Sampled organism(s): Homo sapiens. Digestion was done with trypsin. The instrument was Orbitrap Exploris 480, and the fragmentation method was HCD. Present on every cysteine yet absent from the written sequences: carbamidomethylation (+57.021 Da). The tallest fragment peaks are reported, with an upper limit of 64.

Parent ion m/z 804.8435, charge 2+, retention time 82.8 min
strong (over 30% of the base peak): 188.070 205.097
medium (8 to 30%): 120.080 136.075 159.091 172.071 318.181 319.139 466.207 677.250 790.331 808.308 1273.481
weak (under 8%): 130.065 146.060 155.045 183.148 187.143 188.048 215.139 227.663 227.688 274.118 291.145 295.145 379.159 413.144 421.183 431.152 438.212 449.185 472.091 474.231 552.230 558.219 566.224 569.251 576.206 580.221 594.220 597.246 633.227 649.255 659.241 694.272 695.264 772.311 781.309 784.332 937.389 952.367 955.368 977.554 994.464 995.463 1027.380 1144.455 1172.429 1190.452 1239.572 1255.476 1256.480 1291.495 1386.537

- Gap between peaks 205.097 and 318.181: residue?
  Taking the difference yields 113.084, in agreement with leucine or isoleucine (L/I), residue mass 113.084.

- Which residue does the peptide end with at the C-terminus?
  Tryptophan (W).

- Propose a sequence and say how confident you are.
  GNFFMGGSDGGYTIW
Conf.: almost certain, 99%
Alternative assignments: none

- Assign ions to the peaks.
  120.080 immonium F, 136.075 immonium Y, 155.045 b2-NH3, 159.091 immonium W, 172.071 b2, 187.143 int TI-CO, 205.097 y1, 215.139 int TI, 291.145 a3, 295.145 int FF, 318.181 y2, 319.139 b3, 379.159 int GGYT, 438.212 a4, 449.185 b4-NH3, 466.207 b4, 569.251 a5, 580.221 b5-NH3, 597.246 b5, 694.272 b7-NH3, 952.367 b10-H2O, 1027.380 b11, 1190.452 b12, 1273.481 b13-H2O, 1291.495 b13

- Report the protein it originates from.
  DAZ-associated protein 2 (DAZAP2, Q15038), residues 154 to 168.

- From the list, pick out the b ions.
  b2, b3, b4, b5, b11, b12 and b13.